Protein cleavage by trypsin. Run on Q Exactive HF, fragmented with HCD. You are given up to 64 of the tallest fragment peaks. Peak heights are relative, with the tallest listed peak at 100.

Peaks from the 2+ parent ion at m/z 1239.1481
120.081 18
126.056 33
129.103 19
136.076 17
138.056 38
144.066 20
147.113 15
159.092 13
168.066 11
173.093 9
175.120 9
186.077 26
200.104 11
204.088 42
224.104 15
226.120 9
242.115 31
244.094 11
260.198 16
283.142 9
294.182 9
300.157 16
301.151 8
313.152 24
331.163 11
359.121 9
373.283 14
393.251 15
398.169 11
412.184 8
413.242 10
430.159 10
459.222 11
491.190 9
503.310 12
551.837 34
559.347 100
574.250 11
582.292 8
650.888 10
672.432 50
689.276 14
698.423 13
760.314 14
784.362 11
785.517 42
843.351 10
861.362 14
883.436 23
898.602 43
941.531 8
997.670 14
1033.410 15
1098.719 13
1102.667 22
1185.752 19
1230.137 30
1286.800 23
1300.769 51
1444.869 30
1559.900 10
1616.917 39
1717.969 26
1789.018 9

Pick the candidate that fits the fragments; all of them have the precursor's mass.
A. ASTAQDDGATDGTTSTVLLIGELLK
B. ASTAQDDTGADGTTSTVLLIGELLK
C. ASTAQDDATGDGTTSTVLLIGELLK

Result: C, ASTAQDDATGDGTTSTVLLIGELLK. Ion types: b and y; matched: 19 for A, 19 for B and 23 for C.

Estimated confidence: 99%
Assigned peaks:
129.103	y1-H2O
147.113	y1
173.093	TA internal
200.104	AQ internal
242.115	b3-H2O
244.094	QD internal
260.198	y2
283.142	TAQ-H2O internal
300.157	IGE internal
301.151	TAQ internal
313.152	b4-H2O
331.163	b4
359.121	QDD internal
373.283	y3
413.242	LIGE internal
430.159	AQDD internal
459.222	b5
559.347	y5
574.250	b6
672.432	y6
689.276	b7
760.314	b8
785.517	y7
843.351	b9-H2O
861.362	b9
898.602	y8
997.670	y9
1033.410	b11
1098.719	y10
1185.752	y11
1230.137	parent-H2O++
1286.800	y12
1444.869	y14
1559.900	y15
1616.917	y16
1717.969	y17
1789.018	y18